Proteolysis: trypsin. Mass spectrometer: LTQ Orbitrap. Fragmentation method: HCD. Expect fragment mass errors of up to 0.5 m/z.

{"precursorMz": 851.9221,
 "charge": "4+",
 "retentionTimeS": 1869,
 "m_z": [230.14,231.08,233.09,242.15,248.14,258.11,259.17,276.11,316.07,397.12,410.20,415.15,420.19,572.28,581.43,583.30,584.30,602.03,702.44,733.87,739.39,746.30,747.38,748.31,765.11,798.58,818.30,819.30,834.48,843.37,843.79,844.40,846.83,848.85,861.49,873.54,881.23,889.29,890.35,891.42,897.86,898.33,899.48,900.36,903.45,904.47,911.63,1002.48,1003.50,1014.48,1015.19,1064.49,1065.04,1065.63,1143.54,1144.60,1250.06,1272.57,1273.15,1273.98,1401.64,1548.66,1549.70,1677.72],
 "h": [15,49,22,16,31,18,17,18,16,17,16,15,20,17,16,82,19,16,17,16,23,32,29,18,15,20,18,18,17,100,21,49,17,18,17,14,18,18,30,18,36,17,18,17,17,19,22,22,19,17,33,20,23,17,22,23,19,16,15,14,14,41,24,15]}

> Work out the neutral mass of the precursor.
M = (m/z − 1.00728) × 4 = 3403.659 Da.

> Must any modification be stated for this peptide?
No.

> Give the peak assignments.
y4 = 420.19; y5 = 583.30; y6 = 746.30; y7 = 843.37; y9 = 1014.48; y10 = 1143.54; y10²⁺ = 572.28; y11 = 1272.57; y12 = 1401.64; y13 = 1548.66; y18²⁺ = 1065.04; y21²⁺ = 1250.06; y27³⁺ = 1015.19; b2 = 276.11; b2-H2O = 258.11; b8-H2O = 818.30; b9-H2O = 889.29; b9-NH3 = 890.35; a2 = 248.14; b10-H2O or b18²⁺ = 1002.48; y5 isotope = 584.30; b9-NH3 isotope = 891.42; y13 isotope = 1549.70

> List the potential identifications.
QFSSADEAALKEPIIKKFEEEGNPYYSSAR, probability 99%

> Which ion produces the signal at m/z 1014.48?
m/z 1014.48 is identified as y9, representing the last 9 residues (GNPYYSSAR), charge 1+.

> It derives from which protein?
Methylcrotonoyl-CoA carboxylase beta chain, mitochondrial (MCCC2, Q9HCC0), residues 496 to 525.

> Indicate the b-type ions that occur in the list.
b2.

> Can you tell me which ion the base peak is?
m/z 843.37: y7, the last 7 residues (PYYSSAR), charge 1+.